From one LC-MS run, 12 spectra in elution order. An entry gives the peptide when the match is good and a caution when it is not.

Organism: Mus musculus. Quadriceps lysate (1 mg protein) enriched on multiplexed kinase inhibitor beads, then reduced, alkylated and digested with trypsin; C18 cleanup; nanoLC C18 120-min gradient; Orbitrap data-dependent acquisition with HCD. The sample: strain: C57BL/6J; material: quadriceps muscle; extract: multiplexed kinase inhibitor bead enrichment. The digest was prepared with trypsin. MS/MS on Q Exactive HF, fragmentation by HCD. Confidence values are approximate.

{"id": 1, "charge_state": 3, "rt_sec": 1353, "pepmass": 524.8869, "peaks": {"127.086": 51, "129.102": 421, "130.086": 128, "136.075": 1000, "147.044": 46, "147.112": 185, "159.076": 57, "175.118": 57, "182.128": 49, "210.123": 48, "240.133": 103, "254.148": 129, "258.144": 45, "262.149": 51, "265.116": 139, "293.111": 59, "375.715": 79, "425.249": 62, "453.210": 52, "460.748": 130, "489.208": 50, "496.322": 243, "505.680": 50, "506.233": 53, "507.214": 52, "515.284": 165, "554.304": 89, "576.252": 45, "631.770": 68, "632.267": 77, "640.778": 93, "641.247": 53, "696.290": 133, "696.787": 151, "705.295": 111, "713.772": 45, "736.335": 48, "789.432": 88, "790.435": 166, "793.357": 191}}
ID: YEETHAELEASQK + a calcium ion in place of two protons (+37.947 Da) (site open)
Conf.: 40%
Fragment ions: y1-18 129.10 | y1-17 130.09 | Y immonium 136.08 | y1 147.11 | internal AS 159.08 | y2-17 258.14 | a2 265.12 | b2 293.11 | y10^2+ 576.25 | y11-18^2+ 631.77 | y11-18^2+ isotope 632.27 | y11^2+ 640.78 | y12-18^2+ 696.29 | y12-17^2+ 696.79 | y12^2+ 705.30 | b12^2+ 713.77

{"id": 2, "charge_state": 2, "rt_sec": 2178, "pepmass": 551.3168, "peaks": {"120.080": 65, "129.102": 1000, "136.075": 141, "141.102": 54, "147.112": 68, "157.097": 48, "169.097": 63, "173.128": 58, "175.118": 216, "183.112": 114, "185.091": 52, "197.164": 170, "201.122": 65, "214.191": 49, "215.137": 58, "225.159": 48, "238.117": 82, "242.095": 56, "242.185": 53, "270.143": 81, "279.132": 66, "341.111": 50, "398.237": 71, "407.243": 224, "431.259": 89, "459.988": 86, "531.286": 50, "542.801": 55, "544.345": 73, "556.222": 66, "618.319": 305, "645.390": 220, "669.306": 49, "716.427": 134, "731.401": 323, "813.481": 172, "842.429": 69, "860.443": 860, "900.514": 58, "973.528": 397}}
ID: KIEISELNR
Conf.: 99%
Explained intensity: 45%
Stretches of unproven order: E6-N8
Fragment ions: internal IS-28 173.13 | y1 175.12 | internal IS-18 183.11 | internal IS 201.12 | a2 214.19 | b2-17 225.16 | b2 242.19 | y4 531.29 | p-17^2+ 542.80 | y5 618.32 | y6 731.40 | y7-18 842.43 | y7 860.44 | y8 973.53

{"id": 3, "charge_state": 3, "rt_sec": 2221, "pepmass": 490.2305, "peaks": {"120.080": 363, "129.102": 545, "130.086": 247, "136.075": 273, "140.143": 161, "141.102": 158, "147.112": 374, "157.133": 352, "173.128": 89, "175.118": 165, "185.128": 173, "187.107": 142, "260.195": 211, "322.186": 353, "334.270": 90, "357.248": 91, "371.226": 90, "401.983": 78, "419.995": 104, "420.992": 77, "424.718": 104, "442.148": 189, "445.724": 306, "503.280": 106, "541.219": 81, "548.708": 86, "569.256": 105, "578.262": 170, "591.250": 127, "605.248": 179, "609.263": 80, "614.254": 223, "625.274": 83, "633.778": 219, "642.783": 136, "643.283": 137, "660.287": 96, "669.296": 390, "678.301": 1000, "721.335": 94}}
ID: IAEKDEEIDQLK + a calcium ion in place of two protons (+37.947 Da) (site open)
Conf.: 90%
Fragment ions: y1-18 129.10 | y1-17 130.09 | y1 147.11 | a2 157.13 | b2 185.13 | y2 260.20 | y3-17 371.23 | y4 503.28 | b9^2+ 541.22 | y9-18^2+ 569.26 | y9^2+ 578.26 | b10^2+ 605.25 | y10-18^2+ 633.78 | y10^2+ 642.78 | y10^2+ isotope 643.28 | y11-18^2+ 669.30 | y11^2+ 678.30

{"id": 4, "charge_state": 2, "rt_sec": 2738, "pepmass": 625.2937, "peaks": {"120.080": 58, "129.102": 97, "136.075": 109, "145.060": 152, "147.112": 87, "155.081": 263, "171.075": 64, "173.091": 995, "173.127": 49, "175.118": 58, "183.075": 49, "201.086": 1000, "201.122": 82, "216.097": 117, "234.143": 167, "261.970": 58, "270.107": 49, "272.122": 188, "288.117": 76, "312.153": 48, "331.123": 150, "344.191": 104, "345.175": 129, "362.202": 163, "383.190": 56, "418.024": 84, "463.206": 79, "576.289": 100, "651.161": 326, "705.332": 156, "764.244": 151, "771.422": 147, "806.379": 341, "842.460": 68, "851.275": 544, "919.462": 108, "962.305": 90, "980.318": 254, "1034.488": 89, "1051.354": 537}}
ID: SGADLTEIC[Carbamidomethyl]QR
Conf.: 99%
Explained intensity: 18%
Taxon: Mus musculus
Stretches of unproven order: S1-G2, C9-Q10
Fragment ions: b2 145.06 | y1 175.12 | b3 216.10 | b4 331.12 | y3 463.21 | y4 576.29 | y5 705.33 | y6 806.38 | y7 919.46 | y8 1034.49

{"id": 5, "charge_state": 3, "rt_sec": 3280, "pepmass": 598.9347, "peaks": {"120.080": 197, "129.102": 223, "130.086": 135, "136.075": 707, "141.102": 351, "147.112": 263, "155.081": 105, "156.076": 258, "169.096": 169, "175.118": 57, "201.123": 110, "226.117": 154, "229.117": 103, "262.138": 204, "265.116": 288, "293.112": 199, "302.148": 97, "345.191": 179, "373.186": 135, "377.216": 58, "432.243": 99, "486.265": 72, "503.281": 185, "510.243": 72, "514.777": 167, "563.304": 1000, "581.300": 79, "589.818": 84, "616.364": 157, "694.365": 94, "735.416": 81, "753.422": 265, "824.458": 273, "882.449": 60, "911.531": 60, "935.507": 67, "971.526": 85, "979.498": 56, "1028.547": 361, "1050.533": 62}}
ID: no confident match

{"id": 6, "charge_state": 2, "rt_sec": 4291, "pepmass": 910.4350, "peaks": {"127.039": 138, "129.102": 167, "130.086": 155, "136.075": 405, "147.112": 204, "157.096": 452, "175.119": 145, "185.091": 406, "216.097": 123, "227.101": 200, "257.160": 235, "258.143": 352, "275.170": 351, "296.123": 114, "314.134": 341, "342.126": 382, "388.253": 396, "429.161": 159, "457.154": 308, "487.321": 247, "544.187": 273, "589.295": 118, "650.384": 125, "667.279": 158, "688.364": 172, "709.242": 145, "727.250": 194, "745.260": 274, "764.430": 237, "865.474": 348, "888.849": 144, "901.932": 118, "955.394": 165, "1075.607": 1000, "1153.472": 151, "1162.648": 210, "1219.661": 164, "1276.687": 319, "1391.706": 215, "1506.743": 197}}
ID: SPEDDGGSPITNYVIQK
Conf.: 99%
Explained intensity: 90%
Taxon: Mus musculus
Stretches of unproven order: S1-P2, P9-I10
Fragment ions: y1-18 129.10 | y1-17 130.09 | Y immonium 136.08 | y1 147.11 | a2 157.10 | b2 185.09 | internal TN 216.10 | internal PE 227.10 | y2-18 257.16 | y2-17 258.14 | y2 275.17 | b3-18 296.12 | b3 314.13 | internal PED 342.13 | y3 388.25 | b4 429.16 | internal PEDD 457.15 | y4 487.32 | b5 544.19 | internal PITNY 589.30 | y5 650.38 | internal PITNYV 688.36 | b8-18 727.25 | b8 745.26 | y6 764.43 | y7 865.47 | b10 955.39 | y9 1075.61 | y10 1162.65 | y11 1219.66 | y12 1276.69 | y13 1391.71 | y14 1506.74

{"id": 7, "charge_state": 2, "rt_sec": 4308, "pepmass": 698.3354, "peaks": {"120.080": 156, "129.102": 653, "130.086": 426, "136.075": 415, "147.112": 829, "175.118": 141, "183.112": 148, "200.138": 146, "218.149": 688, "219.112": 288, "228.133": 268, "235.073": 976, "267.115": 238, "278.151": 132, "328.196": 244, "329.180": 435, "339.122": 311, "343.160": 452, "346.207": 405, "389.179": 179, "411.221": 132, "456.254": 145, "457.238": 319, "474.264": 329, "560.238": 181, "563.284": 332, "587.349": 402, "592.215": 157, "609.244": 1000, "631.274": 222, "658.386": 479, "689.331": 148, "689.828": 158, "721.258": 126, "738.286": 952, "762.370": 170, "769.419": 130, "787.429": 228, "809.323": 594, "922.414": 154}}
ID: LNDLEEALQQAK and an aluminium ion in place of three protons (+23.958 Da), position not fixed by the fragments
Conf.: 90%
Taxon: Homo sapiens
Fragment ions: y1-18 129.10 | y1-17 130.09 | y1 147.11 | a2 200.14 | y2 218.15 | b2 228.13 | y3-18 328.20 | y3-17 329.18 | b3 343.16 | y3 346.21 | y4-18 456.25 | y4-17 457.24 | y4 474.26 | y5 587.35 | b5-17 592.22 | b5 609.24 | y6 658.39 | p-18^2+ 689.33 | p-17^2+ 689.83 | b6-17 721.26 | b6 738.29 | y7-18 769.42 | y7 787.43 | b7 809.32 | b8 922.41

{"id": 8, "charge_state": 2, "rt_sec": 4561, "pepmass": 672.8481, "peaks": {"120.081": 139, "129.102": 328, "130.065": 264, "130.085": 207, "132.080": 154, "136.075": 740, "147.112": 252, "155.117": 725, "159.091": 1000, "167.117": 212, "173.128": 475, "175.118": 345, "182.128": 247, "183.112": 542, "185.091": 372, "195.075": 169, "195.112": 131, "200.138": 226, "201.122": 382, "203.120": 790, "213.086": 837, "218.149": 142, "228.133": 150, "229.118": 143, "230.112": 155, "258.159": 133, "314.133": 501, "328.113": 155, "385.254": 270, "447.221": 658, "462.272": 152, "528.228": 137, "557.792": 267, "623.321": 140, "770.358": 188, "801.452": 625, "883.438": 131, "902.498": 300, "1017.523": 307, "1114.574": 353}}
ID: VMPDTPEIMLAK
Conf.: 99%
Explained intensity: 36%
Taxon: Mus musculus
Stretches of unproven order: V1-M2, P6-I8, M9-L10
Fragment ions: y1-18 129.10 | y1-17 130.09 | y1 147.11 | y2-18 200.14 | y2-17 201.12 | a2 203.12 | y2 218.15 | internal PDT 314.13 | y4 462.27 | y10^2+ 557.79 | y7 801.45 | y8 902.50 | y9 1017.52 | y10 1114.57

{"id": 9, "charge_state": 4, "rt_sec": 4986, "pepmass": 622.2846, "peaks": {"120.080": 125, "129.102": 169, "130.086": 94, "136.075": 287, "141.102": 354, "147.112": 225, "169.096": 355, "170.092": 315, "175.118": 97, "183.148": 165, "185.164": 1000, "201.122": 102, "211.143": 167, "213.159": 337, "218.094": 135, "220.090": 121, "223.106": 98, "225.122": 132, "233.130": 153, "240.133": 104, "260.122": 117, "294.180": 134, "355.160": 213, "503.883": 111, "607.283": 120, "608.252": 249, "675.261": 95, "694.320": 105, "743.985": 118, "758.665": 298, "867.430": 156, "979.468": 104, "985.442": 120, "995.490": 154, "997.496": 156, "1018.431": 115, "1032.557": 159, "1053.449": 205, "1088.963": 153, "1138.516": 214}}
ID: VIPAADLSEQISTAGTEASGTGNMK, carrying a calcium ion in place of two protons (+37.947 Da) at an undetermined site
Conf.: 40%
Fragment ions: y1-18 129.10 | y1-17 130.09 | y1 147.11 | a2 185.16 | b2 213.16 | internal PAA 240.13 | internal STA 260.12 | internal PAAD 355.16 | y6 607.28 | y14^2+ 675.26 | y7 694.32 | y21^2+ 1053.45 | y22^2+ 1088.96

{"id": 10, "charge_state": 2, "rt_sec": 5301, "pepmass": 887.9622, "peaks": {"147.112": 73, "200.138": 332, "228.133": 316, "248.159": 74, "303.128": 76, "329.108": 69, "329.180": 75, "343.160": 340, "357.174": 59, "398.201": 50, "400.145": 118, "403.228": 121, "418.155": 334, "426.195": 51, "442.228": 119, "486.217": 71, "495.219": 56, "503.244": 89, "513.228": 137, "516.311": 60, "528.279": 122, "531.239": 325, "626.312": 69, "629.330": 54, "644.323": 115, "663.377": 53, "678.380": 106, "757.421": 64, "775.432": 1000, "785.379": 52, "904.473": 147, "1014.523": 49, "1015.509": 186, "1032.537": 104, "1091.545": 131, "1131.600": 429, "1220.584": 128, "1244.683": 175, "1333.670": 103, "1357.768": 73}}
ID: DSSGALIVQEPPSFVTK
Conf.: 99%
Explained intensity: 78%
Taxon: Mus musculus
Stretches of unproven order: D1-A5, P12-V15
Fragment ions: y1 147.11 | internal VQ-28 200.14 | internal VQ 228.13 | y2 248.16 | internal SSGA 303.13 | b4-18 329.11 | internal SGAL 329.18 | internal VQE 357.17 | b5-18 400.15 | b5 418.16 | a6 503.24 | b6-18 513.23 | internal PPSFV 528.28 | b6 531.24 | b7-18 626.31 | internal PPSFVT 629.33 | b7 644.32 | y6 678.38 | y7-18 757.42 | y7 775.43 | y8 904.47 | y9-18 1014.52 | y9-17 1015.51 | y9 1032.54 | y10 1131.60 | y11 1244.68 | y12 1357.77

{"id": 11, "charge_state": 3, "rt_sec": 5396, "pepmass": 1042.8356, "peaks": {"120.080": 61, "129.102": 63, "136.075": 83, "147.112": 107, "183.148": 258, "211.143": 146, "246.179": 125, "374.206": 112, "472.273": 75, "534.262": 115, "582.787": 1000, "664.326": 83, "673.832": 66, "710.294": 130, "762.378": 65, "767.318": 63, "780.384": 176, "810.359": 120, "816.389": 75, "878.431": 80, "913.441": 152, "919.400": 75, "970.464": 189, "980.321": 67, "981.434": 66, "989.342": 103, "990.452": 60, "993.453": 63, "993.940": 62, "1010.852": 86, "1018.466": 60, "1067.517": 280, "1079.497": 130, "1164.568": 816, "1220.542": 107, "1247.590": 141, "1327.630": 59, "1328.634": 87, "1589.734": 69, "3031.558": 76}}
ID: AAGIGPPSEPSDPAVAGDPIYPPGPPSC[Carbamidomethyl]PEVK
Conf.: 90%
Explained intensity: 75%
Taxon: Mus musculus
Stretches of unproven order: A1-E9, P10-D12, P13-A14, V15-D18, P19-I20, P26-C28, P29-E30
Fragment ions: y1-18 129.10 | Y immonium 136.08 | y1 147.11 | internal PI-28 183.15 | internal PI 211.14 | y2 246.18 | internal PIY 374.21 | y4 472.27 | y10^2+ 534.26 | y11^2+ 582.79 | b9-18 762.38 | b9 780.38 | y7 816.39 | y8 913.44 | y9 970.46 | y10 1067.52 | b12 1079.50 | y11 1164.57 | b14 1247.59 | y12 1327.63 | b15-18 1328.63 | b18 1589.73

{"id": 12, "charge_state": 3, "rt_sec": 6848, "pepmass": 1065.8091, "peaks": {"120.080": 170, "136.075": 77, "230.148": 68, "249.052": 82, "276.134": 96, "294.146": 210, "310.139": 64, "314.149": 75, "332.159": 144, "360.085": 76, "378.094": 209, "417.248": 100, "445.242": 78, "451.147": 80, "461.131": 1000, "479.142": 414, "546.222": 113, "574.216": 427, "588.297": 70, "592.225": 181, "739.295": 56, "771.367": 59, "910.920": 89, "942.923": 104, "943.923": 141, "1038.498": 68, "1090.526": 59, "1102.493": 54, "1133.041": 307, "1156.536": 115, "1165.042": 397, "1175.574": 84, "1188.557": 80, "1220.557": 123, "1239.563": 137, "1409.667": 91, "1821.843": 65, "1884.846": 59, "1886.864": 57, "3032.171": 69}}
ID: C[Trioxidation]PETLFQPSFIGMESAGIHETTYNSIM[Oxidation]K
Conf.: 40%
Fragment ions: F immonium 120.08 | Y immonium 136.08 | y2-64 230.15 | b2 249.05 | y2-18 276.13 | y2 294.15 | internal PSF-18 314.15 | internal PSF 332.16 | b3-18 360.09 | b3 378.09 | internal PSFI 445.24 | a4 451.15 | b4-18 461.13 | b4 479.14 | b5-18 574.22 | internal PETLF 588.30 | b5 592.23 | b6 739.30 | y6 771.37 | y17-64^2+ 910.92 | y17^2+ 942.92 | y9 1102.49 | y21-64^2+ 1133.04 | y21-17^2+ 1156.54 | y21^2+ 1165.04 | y22-17^2+ 1220.56 | y10 1239.56 | y12 1409.67 | y17 1884.85